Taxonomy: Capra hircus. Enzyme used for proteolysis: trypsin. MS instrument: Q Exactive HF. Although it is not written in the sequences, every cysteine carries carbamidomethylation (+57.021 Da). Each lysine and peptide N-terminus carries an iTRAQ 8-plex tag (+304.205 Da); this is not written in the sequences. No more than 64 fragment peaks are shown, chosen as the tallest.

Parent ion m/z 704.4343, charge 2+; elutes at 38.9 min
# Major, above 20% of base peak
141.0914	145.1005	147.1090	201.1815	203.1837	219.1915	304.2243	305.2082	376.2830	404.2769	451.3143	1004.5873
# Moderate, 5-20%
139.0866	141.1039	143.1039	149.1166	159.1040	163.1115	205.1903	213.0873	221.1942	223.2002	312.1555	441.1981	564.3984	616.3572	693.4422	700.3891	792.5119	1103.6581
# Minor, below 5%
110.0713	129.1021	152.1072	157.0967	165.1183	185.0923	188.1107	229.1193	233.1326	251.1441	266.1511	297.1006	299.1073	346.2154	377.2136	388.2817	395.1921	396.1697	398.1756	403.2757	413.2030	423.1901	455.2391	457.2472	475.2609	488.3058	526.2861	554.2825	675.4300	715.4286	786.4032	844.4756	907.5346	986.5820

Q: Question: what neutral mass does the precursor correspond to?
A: From (m/z − 1.00728) × 2 we get 1406.854 Da.

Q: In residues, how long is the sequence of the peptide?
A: Length: 7 residues.

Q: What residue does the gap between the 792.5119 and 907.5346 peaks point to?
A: Difference 115.0227, in line with aspartate (D) (residue mass 115.0269).

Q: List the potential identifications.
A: VPDVELK
Assignment confidence: firm, 99%

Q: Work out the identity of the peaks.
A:
  404.2769 b1+
  1004.5873 y6+
  305.2082 tag ion
  451.3143 y1+
  376.2830 a1+
  564.3984 y2+
  441.1981 PDVE internal
  792.5119 y4+
  312.1555 PDV internal
  693.4422 y3+
  616.3572 b3+
  554.2825 PDVEL internal
  844.4756 b5+
  907.5346 y5+
  675.4300 y3-H2O+
  986.5820 y6-H2O+
  715.4286 b4+

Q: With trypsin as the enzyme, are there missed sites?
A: None present.

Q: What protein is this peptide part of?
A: AHNAK nucleoprotein (A0A8C2PCB1), residues 217 to 223; number of other genes with the same peptide: 1.

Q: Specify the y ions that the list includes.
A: y1, y2, y3, y4, y5 and y6.